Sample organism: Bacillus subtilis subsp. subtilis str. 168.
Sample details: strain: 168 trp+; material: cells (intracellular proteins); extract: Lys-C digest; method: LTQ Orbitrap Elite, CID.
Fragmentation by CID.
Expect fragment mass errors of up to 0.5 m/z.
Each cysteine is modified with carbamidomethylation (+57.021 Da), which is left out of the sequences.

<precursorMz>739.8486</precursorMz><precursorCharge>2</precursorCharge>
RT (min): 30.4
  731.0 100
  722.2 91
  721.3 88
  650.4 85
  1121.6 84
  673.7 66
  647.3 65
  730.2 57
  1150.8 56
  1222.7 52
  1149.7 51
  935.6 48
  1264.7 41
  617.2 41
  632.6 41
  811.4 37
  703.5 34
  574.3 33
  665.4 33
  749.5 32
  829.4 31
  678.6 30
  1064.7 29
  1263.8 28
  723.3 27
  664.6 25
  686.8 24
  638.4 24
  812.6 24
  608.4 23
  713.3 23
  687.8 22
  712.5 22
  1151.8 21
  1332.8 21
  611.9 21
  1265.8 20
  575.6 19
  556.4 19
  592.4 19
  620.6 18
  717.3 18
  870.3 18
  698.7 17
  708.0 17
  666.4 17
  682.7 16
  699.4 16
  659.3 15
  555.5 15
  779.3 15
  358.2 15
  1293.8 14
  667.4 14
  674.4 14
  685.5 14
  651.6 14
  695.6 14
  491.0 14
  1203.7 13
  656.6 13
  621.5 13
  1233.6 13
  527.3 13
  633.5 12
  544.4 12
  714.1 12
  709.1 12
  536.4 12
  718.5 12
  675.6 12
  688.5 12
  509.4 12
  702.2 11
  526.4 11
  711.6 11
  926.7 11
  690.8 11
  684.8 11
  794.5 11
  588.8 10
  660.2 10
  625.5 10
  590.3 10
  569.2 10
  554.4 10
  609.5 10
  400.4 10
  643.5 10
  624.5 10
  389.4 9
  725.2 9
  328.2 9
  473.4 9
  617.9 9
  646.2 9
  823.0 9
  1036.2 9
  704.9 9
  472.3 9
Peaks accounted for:
389.4  y3
536.4  y4
650.4  y5
749.5  y6
935.6  y7
1064.7  y8
1121.6  y9
1222.7  y10
611.9  y10 2+
1293.8  y11
647.3  y11 2+
358.2  b4
829.4  b8
527.3  b6-NH3
713.3  b7-NH3
811.4  b8-H2O
731.0  precursor-H2O 2+
651.6  y5 isotope
812.6  b8-H2O isotope
Peptide: NAATGEWVNM(+15.99)IEK
Certainty: confident, 99%
Formula: C63H99N17O22S; Calculated monoisotopic mass: 1477.6871 Da; Precursor mass error: -3.0 ppm; Backbone bonds with an ion: 9 of 12; From protein: Chaperonin GroEL (groEL, P28598); Organism: Bacillus subtilis; Observed mass: 1477.683 Da; Termini: one end was not made by the enzyme; Order not fixed by the main ion series: N1-A2, I11-K13